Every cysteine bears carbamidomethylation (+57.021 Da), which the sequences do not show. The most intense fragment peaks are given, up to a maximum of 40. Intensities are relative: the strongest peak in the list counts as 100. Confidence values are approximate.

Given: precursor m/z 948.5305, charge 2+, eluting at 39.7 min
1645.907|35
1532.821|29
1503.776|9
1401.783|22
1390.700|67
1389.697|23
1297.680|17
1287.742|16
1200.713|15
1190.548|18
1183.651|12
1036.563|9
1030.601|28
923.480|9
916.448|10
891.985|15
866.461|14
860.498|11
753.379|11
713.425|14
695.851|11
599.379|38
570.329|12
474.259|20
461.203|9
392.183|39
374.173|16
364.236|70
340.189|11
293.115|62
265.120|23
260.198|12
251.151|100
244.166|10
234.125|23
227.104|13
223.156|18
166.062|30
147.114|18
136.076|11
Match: IHLMNSGIGLFNPELLK - confident, 99%
Calculated monoisotopic mass: 1895.0339 Da
Error: +6.6 ppm
Matched intensity: 56%
Backbone bonds with an ion: 14 of 16
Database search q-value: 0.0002
Protein match: Lipid-binding serum glycoprotein N-terminal domain-containing protein (LOC106781244, F6TY91)
Location: 428-444
Precursor neutral mass: 1895.046 Da
What each peak is: b2 (251.151); b3 (364.236); y5 (599.379); y15 (1645.907); y14 (1532.821); y9 (1030.601); y13 (1401.783); a2 (223.156); y1 (147.114); b12 (1297.680); y12 (1287.742); y16²⁺ (891.985); y11 (1200.713); y6 (713.425); b8 (866.461); PE internal (227.104); y2 (260.198); y7 (860.498); PEL internal (340.189); b7 (753.379); b9 (923.480); b10 (1036.563)

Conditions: The biological source of the sample is Equus caballus. Recorded for this sample: material: airway mucus from bronchoalveolar lavage fluid; extract: Alcian Blue precipitated mucus pellet, FASP tryptic digest. Cleavage enzyme: trypsin. Instrument: Q Exactive HF; fragmentation: HCD.